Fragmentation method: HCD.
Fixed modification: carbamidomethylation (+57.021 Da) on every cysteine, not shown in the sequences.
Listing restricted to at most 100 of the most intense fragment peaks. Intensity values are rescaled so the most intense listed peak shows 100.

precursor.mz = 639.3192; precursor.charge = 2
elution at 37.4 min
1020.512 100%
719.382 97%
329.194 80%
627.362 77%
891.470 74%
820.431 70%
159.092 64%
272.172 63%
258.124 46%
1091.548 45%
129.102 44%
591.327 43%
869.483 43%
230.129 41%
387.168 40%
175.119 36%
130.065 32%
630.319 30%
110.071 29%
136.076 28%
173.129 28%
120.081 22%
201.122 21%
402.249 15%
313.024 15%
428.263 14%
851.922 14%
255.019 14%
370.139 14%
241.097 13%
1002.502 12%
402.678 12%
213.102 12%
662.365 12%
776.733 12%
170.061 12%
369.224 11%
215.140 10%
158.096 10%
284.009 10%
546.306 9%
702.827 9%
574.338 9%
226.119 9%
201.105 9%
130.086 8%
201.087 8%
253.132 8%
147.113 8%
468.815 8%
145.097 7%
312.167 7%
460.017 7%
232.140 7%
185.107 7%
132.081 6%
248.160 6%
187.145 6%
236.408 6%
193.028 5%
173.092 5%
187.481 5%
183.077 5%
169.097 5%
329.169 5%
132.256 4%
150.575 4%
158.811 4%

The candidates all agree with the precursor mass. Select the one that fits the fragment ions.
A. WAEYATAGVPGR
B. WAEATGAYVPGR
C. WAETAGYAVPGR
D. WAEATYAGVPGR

It's B: WAEATGAYVPGR.

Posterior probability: 99%
Annotation: 175.119 (y1), 232.140 (y2), 329.194 (y3), 428.263 (y4), 591.327 (y5), 662.365 (y6), 719.382 (y7), 820.431 (y8), 891.470 (y9), 1020.512 (y10), 1091.548 (y11), 258.124 (b2), 387.168 (b3), 312.167 (y3-NH3), 1002.502 (y10-H2O), 230.129 (a2), 630.319 (p-H2O++), 145.097 (int(AT-CO)), 173.092 (int(AT)), 183.077 (int(AE-H2O)), 201.087 (int(AE)), 136.076 (imm Y), 159.092 (imm W)